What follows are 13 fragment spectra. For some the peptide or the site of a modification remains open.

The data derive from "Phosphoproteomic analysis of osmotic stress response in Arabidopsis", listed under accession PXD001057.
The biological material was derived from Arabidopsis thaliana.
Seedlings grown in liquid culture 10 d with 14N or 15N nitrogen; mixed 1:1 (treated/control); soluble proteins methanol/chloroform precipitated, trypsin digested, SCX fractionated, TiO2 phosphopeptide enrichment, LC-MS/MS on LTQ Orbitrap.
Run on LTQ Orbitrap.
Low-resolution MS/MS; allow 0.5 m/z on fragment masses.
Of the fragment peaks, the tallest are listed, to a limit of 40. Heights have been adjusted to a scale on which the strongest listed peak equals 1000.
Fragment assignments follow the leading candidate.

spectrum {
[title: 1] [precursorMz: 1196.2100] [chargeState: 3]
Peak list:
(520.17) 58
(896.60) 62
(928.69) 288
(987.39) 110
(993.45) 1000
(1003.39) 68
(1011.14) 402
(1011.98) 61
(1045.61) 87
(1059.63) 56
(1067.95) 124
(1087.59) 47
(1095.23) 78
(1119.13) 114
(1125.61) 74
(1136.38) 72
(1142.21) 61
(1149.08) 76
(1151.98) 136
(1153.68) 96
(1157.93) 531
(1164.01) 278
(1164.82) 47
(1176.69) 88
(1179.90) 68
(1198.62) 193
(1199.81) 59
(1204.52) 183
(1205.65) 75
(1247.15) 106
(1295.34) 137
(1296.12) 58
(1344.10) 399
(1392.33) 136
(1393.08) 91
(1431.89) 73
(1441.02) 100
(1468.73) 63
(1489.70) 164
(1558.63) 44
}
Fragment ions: no assignments
Interpretation: unknown

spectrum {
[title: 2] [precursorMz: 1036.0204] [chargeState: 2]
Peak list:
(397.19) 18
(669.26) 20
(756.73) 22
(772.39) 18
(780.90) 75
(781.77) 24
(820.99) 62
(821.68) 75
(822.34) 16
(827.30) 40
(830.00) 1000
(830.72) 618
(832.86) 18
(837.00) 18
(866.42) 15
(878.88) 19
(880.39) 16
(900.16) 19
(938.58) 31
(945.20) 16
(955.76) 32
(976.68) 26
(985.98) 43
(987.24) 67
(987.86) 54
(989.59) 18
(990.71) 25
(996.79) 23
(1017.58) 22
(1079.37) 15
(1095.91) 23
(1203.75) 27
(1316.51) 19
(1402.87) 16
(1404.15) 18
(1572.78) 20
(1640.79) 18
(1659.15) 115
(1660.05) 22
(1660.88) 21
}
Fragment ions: no assignments
Interpretation: no peptide assigned

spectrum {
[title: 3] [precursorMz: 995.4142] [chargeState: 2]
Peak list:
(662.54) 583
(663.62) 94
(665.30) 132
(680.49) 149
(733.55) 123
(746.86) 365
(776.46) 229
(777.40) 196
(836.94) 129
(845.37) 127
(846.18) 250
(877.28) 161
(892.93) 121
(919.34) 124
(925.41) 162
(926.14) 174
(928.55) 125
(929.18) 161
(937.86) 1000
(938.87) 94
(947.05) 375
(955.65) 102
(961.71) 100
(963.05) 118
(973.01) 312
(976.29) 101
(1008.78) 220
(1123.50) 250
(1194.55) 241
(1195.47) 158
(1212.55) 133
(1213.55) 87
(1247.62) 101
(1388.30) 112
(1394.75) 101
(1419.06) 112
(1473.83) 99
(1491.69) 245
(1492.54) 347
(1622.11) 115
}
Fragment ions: no assignments
Interpretation: no reliable match

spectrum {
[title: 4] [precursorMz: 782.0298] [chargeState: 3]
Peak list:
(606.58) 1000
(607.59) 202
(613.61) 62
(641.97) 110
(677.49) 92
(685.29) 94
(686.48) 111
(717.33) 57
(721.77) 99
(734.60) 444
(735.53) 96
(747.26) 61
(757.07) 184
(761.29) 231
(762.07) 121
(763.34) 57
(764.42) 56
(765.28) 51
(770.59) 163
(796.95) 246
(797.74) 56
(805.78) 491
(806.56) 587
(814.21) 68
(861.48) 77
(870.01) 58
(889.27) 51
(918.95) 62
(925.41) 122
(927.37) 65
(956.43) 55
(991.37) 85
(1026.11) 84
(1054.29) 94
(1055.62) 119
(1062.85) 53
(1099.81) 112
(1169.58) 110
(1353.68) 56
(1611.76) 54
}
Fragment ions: no assignments
Interpretation: no confident match

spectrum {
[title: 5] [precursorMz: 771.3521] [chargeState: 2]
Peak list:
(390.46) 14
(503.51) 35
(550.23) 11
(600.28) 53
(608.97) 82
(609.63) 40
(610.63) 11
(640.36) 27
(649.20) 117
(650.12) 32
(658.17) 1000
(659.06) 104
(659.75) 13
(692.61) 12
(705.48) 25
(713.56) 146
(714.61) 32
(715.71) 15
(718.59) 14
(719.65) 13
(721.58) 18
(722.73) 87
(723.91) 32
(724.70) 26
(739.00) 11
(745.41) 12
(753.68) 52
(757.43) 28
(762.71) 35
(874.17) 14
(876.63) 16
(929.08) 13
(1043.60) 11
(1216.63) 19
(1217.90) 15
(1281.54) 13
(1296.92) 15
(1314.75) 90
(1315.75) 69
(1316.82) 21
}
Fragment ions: [(503.51, "y4"), (1314.75, "y12"), (658.17, "y12++"), (608.97, "y12-H3PO4++"), (705.48, "b7-H2O"), (649.20, "b6-NH3 or y12-H2O++"), (722.73, "parent-H3PO4++"), (762.71, "parent-H2O++"), (1315.75, "y12 isotope")]
Interpretation: VQPSSS[+79.9663]GTSQLQSR
Certainty: 60%
Close rivals: VQPSS[+79.9663]SGTSQLQSR - 15%; VQPS[+79.9663]SSGTSQLQSR - 15%
The doubt is over which residue is modified.

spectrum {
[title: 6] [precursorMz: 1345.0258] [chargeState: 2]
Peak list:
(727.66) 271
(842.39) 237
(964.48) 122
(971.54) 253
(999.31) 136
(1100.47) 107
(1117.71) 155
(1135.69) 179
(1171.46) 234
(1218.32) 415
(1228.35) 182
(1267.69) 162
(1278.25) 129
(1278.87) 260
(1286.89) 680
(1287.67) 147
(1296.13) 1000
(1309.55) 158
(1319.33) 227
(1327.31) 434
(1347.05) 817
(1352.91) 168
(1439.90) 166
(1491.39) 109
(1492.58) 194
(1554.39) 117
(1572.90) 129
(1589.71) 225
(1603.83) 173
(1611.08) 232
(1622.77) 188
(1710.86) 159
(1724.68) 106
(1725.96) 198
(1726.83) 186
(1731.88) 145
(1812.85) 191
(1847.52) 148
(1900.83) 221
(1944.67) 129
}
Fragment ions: no assignments
Interpretation: not identified

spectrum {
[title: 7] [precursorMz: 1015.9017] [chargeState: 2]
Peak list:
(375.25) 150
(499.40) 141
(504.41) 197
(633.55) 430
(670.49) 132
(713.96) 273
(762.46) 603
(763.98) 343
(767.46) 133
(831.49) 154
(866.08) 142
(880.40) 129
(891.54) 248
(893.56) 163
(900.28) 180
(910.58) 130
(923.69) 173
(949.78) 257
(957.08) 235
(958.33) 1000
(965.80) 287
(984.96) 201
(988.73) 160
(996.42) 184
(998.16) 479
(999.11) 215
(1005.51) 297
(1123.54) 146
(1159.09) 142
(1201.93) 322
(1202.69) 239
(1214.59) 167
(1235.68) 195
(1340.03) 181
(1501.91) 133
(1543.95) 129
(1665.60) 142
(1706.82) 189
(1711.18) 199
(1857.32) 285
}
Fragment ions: no assignments
Interpretation: unknown

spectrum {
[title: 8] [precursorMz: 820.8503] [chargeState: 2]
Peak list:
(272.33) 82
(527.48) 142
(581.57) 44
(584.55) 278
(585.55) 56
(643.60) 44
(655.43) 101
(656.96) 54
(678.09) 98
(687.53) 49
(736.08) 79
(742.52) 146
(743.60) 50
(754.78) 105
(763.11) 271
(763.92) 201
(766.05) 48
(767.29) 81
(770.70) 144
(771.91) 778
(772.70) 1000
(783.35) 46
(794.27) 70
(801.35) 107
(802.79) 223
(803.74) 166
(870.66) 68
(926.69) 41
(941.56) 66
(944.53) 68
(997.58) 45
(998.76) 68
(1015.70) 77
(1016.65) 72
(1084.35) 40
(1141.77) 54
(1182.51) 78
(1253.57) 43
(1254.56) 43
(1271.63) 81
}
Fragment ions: [(272.33, "y2 +PR"), (527.48, "y5 +PSA"), (584.55, "y6 +G"), (655.43, "y7 +A"), (742.52, "y8 +S"), (944.53, "y10 +SD"), (1015.70, "y11 +A"), (1182.51, "y12 +S[+79.9663]"), (736.08, "y16++"), (926.69, "y10-H2O"), (997.58, "y11-H2O"), (1141.77, "y13-H3PO4"), (643.60, "y15-H3PO4++"), (801.35, "b10-H3PO4"), (1271.63, "b16-H3PO4"), (771.91, "parent-H3PO4++"), (585.55, "y6 isotope"), (743.60, "y8 isotope")]
Interpretation: LGSGSGS[+79.9663]ASDSAGPSAPR
Certainty: 70%
Close rivals: LGSGS[+79.9663]GSASDSAGPSAPR - 10%; LGSGSGSAS[+79.9663]DSAGPSAPR - 10%; LGS[+79.9663]GSGSASDSAGPSAPR - 5%
The doubt is over which residue is modified.

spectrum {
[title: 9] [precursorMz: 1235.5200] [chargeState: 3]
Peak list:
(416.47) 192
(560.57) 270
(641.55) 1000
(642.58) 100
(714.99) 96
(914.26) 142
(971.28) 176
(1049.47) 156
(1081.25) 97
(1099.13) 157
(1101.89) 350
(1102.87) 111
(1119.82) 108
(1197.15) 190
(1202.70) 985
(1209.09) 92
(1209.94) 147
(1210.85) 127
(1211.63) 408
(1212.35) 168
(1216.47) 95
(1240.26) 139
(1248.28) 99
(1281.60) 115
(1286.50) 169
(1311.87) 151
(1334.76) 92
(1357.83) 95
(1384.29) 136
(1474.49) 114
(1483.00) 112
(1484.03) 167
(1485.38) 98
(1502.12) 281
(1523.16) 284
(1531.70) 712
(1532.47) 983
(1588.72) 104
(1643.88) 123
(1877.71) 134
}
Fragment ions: no assignments
Interpretation: none found

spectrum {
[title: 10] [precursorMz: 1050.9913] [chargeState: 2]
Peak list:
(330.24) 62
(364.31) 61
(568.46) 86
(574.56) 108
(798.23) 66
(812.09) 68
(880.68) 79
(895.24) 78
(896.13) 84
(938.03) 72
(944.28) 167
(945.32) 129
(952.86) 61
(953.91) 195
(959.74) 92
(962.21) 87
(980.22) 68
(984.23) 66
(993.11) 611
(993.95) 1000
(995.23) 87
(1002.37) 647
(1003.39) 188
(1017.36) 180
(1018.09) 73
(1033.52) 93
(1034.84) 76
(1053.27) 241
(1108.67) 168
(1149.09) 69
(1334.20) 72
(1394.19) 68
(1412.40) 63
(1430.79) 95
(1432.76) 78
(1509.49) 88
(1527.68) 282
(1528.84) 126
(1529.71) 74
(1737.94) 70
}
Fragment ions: [(568.46, "y4"), (798.23, "y6 +ET"), (895.24, "y7 +P"), (1430.79, "y12"), (1527.68, "y13 +P"), (1737.94, "y15 +PL"), (938.03, "y16++ +H"), (364.31, "b3 +LIH"), (574.56, "b5 +PL"), (952.86, "b9"), (1432.76, "b13"), (812.09, "y14-H2O++"), (1108.67, "b11-H3PO4"), (1002.37, "parent-H3PO4++"), (1528.84, "y13 isotope")]
Interpretation: LIHPLPPALSS[+79.9663]PETS[+79.9663]PER
Certainty: 75%
Close rivals: LIHPLPPALS[+79.9663]SPETS[+79.9663]PER - 15%; LIHPLPPALSS[+79.9663]PET[+79.9663]SPER - 5%
The doubt is over which residue is modified.

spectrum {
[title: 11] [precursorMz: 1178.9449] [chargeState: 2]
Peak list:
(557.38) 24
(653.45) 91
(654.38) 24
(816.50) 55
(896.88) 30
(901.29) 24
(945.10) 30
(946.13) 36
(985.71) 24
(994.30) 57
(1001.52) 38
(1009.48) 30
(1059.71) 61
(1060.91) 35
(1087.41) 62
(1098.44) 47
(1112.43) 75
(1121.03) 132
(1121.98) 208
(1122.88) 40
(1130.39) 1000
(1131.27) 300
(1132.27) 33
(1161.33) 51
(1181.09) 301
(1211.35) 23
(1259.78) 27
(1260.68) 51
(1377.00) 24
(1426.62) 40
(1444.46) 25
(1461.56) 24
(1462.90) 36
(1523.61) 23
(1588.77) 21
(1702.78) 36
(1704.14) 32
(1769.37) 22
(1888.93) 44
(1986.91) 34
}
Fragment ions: no assignments
Interpretation: no confident match

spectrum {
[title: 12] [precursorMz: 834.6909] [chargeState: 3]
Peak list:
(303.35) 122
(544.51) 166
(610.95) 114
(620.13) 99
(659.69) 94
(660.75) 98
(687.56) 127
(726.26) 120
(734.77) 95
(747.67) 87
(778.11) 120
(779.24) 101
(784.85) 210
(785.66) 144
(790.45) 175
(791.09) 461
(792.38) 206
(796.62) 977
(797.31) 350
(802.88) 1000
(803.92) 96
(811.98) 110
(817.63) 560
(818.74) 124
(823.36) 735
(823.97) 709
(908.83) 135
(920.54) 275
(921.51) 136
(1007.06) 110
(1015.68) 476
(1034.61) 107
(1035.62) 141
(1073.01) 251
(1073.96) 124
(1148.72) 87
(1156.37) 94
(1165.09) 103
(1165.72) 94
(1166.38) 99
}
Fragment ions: no assignments
Interpretation: unidentified

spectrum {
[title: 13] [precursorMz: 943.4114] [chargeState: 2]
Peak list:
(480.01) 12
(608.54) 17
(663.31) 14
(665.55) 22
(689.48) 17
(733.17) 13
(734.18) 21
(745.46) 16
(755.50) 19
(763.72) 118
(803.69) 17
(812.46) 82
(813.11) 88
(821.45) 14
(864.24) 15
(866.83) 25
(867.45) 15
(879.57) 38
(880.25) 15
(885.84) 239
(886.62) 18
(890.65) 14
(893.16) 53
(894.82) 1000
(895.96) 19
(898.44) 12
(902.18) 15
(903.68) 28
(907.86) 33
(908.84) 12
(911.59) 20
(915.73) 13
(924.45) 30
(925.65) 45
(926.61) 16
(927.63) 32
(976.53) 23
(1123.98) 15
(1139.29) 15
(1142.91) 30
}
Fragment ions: [(665.55, "y7"), (927.63, "y9 +DF"), (1142.91, "y11 +SK"), (763.72, "y15-H3PO4++"), (976.53, "b9-H3PO4"), (812.46, "y8 or y15++"), (894.82, "parent-H3PO4++")]
Interpretation: FDSINS[+79.9663]SKDFGGAAFSR
Certainty: 45%
Close rivals: FDSINSS[+79.9663]KDFGGAAFSR - 35%; FDS[+79.9663]INSSKDFGGAAFSR - 15%
The doubt is over which residue is modified.